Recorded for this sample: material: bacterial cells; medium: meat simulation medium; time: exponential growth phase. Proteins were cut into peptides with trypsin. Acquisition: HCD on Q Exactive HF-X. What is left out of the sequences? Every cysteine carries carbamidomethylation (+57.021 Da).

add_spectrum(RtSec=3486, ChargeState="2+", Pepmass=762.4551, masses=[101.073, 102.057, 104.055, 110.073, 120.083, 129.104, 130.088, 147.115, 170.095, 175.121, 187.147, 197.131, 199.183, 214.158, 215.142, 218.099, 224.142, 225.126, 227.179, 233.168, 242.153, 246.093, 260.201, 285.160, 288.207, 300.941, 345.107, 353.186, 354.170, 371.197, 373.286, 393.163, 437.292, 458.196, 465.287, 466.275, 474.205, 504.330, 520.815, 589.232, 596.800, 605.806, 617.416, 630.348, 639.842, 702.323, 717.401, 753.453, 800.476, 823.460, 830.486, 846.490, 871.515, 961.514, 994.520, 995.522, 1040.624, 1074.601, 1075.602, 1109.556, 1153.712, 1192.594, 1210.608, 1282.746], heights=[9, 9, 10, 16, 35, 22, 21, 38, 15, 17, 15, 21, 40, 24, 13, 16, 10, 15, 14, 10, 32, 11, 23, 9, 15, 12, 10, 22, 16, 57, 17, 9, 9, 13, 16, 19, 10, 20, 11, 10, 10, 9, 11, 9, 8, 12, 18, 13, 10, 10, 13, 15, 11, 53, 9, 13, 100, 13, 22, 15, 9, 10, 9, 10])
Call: QLEIPLITNINQK
ID confidence: fair
Next best: QLEIPLLTNINQK [speculative]
These differ only by I and L, which have the same mass.
Peak annotations (best match):
- a1+, 101.073
- imm(E), 102.057
- y1-H2O+, 129.104
- y1-NH3+, 130.088
- y1+, 147.115
- a2+, 214.158
- b2-H2O+, 224.142
- b2-NH3+, 225.126
- b2+, 242.153
- b3-H2O+, 353.186
- b3-NH3+, 354.170
- b3+, 371.197
- b4-H2O+, 466.275
- y9++, 520.815
- y6+, 717.401
- prec-H2O++, 753.453
- y7+, 830.486
- y9+, 1040.624
- y10+, 1153.712
- y11+, 1282.746